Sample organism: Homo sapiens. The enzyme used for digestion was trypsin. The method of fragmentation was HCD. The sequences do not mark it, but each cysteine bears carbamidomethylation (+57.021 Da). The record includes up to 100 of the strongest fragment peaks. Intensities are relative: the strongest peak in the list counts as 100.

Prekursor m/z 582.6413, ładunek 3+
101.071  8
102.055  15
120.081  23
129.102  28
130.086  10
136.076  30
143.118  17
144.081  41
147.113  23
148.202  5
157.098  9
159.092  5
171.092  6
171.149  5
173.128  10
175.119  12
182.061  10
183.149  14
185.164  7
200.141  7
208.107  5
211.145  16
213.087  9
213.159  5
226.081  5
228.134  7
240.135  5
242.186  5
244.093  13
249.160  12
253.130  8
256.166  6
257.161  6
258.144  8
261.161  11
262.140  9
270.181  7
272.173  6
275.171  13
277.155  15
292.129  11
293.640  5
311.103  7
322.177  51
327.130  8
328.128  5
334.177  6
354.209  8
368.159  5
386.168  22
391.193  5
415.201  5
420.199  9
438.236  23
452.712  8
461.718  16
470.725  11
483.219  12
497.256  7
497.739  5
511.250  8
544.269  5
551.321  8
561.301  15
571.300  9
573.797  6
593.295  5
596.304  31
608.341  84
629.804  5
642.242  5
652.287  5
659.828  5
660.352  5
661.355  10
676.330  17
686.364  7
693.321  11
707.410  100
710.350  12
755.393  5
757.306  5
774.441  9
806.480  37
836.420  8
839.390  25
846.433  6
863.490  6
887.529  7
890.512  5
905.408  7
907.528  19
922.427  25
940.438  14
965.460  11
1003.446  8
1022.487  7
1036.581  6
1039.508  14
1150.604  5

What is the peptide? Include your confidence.
(ac)-NKDPLNDTVVGLYQK (confidence 0.99)

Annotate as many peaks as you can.
ion	m/z
y(6)	707.410
y(5)	608.341
y(7)	806.480
immonium Y	136.076
y(1)-H2O	129.102
b(8)-H2O	922.427
b(7)	839.390
y(3)	438.236
y(1)	147.113
y(8)	907.528
b(8)-H2O 2+	461.718
b(8)	940.438
b(9)	1039.508
y(2)	275.171
b(8) 2+	470.725
y(1)-NH3	130.086
b(7) 2+	420.199
b(9)-H2O 2+	511.250
y(4)	551.321
immonium Q	101.071
y(2)-NH3	258.144
y(6) 2+	354.209
internal VGL	270.181
b(9)-NH3	1022.487
internal GLY	334.177
internal VVG	256.166
a(2)	257.161
b(5)-NH3	593.295

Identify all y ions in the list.
y1, y2, y3, y4, y5, y6, y7 and y8.

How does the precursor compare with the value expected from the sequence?
That is an error of +1.4 ppm, since the calculated m/z is 582.6405.

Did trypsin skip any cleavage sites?
Yes: after K2 (1 in all).

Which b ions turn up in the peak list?
b7, b8 and b9.